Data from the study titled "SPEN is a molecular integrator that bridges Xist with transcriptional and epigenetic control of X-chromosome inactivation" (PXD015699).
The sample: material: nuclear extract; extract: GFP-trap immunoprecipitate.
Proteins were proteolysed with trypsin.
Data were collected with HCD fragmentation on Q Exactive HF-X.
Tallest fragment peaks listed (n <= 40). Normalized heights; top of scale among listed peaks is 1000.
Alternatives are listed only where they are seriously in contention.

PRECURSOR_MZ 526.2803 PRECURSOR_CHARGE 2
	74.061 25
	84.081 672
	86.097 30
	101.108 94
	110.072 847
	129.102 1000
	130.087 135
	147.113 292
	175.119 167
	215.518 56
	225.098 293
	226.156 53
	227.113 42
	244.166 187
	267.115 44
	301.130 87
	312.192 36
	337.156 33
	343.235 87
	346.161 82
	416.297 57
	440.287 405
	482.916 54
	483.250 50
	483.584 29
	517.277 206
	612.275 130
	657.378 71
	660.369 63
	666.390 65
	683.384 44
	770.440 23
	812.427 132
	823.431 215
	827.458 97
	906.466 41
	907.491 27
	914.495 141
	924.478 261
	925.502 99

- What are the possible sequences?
  HSGTGATPPVK, 0.99

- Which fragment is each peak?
  y1 147.11, y3 343.24, y4 440.29, y8 770.44, y9 827.46, y10 914.50, b2 225.10, b7 612.28, y1-18 129.10, y1-17 130.09, b8-18^2 346.16, prec-18^2 517.28, T immonium 74.06, K-17 immonium 84.08, K immonium 101.11, H immonium 110.07

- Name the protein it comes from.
  Paired amphipathic helix protein Sin3a (Sin3a, Q60520), residues 430 to 440.